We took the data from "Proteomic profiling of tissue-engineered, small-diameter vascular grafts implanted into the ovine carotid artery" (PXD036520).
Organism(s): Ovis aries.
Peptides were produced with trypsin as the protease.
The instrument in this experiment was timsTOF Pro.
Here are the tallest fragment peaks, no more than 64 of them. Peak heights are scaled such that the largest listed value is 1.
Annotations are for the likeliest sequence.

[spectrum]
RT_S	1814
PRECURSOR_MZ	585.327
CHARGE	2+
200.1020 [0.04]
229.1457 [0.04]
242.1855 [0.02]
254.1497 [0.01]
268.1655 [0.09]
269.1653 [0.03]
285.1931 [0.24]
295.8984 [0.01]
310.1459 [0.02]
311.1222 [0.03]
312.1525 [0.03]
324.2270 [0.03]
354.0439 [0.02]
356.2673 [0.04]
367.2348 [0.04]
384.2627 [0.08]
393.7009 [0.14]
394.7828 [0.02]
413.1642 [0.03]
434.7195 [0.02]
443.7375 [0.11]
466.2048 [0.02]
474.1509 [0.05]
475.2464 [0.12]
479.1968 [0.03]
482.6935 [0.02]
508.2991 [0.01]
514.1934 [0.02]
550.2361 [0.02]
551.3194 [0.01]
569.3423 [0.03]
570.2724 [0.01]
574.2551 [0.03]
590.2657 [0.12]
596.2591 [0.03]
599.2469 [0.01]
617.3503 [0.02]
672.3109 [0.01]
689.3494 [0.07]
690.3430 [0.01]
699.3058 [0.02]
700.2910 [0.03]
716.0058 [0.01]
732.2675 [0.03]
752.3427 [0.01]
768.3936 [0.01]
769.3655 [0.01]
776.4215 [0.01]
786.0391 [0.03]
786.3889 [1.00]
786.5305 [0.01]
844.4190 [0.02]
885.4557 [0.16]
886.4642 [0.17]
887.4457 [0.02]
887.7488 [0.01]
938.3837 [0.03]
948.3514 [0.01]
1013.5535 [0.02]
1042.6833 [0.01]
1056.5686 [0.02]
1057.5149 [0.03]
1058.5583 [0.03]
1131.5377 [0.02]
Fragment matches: 268.1655: b2-NH3, 285.1931: b2, 356.2673: a3, 367.2348: b3-NH3, 384.2627: b3, 393.7009: y6++, 434.7195: y7-NH3++, 475.2464: y3, 590.2657: y4, 672.3109: y5-NH3, 689.3494: y5, 768.3936: y6-H2O, 769.3655: y6-NH3, 786.3889: y6, 885.4557: y7, 886.4642: y7 M+1, 1056.5686: y8
Candidate: IK(carb)VPVDWNR
Confidence in the match: 60%
Alternative assignments: (carb)-IKVPVDWNR, probability 30%
Neutral mass: 1168.639 Da